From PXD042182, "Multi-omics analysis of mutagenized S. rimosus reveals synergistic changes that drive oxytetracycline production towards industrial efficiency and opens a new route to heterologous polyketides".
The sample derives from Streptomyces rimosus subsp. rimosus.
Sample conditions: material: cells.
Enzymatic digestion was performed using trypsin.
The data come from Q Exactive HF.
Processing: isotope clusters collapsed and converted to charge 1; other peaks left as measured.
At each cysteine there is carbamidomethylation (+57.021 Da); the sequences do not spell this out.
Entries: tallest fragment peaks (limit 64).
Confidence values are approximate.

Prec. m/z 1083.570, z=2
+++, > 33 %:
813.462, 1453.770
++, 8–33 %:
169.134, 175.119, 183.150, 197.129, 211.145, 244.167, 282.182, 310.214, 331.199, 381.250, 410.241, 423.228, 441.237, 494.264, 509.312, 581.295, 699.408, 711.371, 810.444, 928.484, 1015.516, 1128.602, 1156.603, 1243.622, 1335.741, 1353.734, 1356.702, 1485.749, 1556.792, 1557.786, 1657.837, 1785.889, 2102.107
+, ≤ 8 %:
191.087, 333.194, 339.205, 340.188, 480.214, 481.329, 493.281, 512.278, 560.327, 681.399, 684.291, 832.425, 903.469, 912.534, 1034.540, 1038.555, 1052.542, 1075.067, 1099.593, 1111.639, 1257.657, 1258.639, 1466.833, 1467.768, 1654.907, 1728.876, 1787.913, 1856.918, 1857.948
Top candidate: VPIAGATAEIDLSDNPSALSPK
ID confidence: very strong, 99%
Chemical formula: C94H156N24O34
Bonds covered: 16 of 21
Source protein: Magnesium and cobalt efflux protein CorC (corC1, A0ABY3Z7B4)
Species: Streptomyces rimosus
Measured neutral mass: 2165.125 Da
Labelled peaks:
m/z 244.167: y2 +PK
m/z 331.199: y3 +S
m/z 699.408: y7
m/z 813.462: y8 +N
m/z 928.484: y9 +D
m/z 1015.516: y10 +S
m/z 1128.602: y11 +L
m/z 1243.622: y12 +D
m/z 1356.702: y13 +I
m/z 1485.749: y14 +E
m/z 1556.792: y15 +A
m/z 1657.837: y16 +T
m/z 1728.876: y17 +A
m/z 1785.889: y18 +G
m/z 1856.918: y19 +A
m/z 197.129: b2 +VP
m/z 310.214: b3 +I
m/z 381.250: b4 +A
m/z 509.312: b6 +GA
m/z 681.399: b8 +TA
m/z 810.444: b9 +E
m/z 1038.555: b11 +ID
m/z 169.134: a2
m/z 1075.067: p-NH3++
m/z 183.150: internal PI-CO
m/z 211.145: internal PI
m/z 282.182: internal PIA
m/z 339.205: internal PIAG
m/z 410.241: internal PIAGA
m/z 1557.786: y15 M+1